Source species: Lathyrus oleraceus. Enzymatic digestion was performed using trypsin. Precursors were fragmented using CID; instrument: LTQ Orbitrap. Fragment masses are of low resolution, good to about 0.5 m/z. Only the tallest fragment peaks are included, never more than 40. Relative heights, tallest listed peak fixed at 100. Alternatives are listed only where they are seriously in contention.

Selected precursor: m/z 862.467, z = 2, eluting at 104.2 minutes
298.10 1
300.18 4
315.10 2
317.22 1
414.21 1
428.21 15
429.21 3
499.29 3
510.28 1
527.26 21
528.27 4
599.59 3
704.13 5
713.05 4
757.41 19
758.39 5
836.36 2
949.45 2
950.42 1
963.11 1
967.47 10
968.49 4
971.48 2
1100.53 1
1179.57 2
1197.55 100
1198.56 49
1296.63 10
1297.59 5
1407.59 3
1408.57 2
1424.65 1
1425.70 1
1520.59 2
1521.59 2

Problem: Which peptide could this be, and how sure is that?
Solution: LWQVPETLPEDVLGK (0.99)

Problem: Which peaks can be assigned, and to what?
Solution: 1197.55 is y11 | 1198.56 is y11 13C | 527.26 is b4 | 757.41 is y7 | 428.21 is b3 | 1296.63 is y12 | 967.47 is b8 | 1297.59 is y12 13C | 758.39 is y7 13C | 713.05 is y13++ | 528.27 is b4 13C | 968.49 is b8 13C | 499.29 is a4 | 599.59 is y11++ | 429.21 is b3 13C | 971.48 is y9 | 1179.57 is y11-H2O | 949.45 is b8-H2O | 836.36 is b7-H2O | 317.22 is y3 | 510.28 is b4-NH3

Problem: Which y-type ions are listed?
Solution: y3, y7, y9, y11, y12 and y13.

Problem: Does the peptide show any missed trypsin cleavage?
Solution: No site was missed.

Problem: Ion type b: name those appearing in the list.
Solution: b3, b4 and b8.